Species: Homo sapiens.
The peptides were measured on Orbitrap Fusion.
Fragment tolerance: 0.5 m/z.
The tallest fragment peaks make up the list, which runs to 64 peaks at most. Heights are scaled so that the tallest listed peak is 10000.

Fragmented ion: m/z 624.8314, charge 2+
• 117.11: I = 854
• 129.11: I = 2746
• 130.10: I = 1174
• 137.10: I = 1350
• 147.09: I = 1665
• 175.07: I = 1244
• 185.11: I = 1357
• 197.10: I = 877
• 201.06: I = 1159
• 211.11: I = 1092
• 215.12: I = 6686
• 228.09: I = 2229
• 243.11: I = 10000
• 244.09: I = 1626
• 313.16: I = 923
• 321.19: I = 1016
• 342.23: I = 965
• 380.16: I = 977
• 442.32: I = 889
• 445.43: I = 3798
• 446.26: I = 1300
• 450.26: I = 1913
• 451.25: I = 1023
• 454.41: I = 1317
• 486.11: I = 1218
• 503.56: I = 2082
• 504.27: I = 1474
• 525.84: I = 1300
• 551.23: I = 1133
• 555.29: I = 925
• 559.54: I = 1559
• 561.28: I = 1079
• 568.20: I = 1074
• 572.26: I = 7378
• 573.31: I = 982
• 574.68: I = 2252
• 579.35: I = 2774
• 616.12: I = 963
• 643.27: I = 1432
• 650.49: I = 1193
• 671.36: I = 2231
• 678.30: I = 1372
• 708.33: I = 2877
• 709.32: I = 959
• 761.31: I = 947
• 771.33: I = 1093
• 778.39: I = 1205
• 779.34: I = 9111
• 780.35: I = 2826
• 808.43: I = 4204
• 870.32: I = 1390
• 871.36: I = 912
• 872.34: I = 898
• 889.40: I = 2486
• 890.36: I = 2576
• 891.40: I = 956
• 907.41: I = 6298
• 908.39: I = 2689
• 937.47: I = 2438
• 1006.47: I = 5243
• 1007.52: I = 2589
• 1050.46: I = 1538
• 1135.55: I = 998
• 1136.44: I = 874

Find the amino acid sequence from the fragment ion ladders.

Neutral mass 1247.648 Da (precursor m/z 624.8314, 2+).

Start at 19.018 (water plus a proton) and follow the y series from the C-terminus:
y ion 321.19: +302.17 = unidentified residues
y ion 450.26: +129.07 = E
y ion 579.35: +129.09 = E
y ion 708.33: +128.98 = E
y ion 779.34: +71.01 = A
y ion 907.41: +128.07 = K/Q
y ion 1006.47: +99.06 = V
y ion 1135.55: +129.08 = E
Step from the last y ion to MH+: 113.11 = L/I

In the b series, reading runs from the N-terminus and begins at a proton (1.007):
b2 243.11: +242.10 = a gap, perhaps E + L/I, or K/Q + N
b3 342.23: +99.12 = V

Combined: LEV(K/Q)AEEE[302.17 Da]. These steps give only the mass of each gap. Any L could be I.

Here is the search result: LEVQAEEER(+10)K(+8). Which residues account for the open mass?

R(+10)K(+8) weighs 302.219, for the gap of 302.17.
Whole peptide: calculated 1247.648 Da, measured 1247.648.

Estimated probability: 99%
Peak identities: 137.10: y1-H2O, 215.12: a2, 243.11: b2, 321.19: y2, 342.23: b3, 442.32: a4, 445.43: y7-H2O++, 450.26: y3, 454.41: y7++, 561.28: y4-H2O, 579.35: y4, 708.33: y5, 709.32: y5 isotope, 771.33: a7, 779.34: y6, 780.35: y6 isotope, 889.40: y7-H2O, 890.36: y7-NH3, 891.40: y7-NH3 isotope, 907.41: y7, 908.39: y7 isotope, 1006.47: y8, 1007.52: y8 isotope, 1135.55: y9, 1136.44: y9 isotope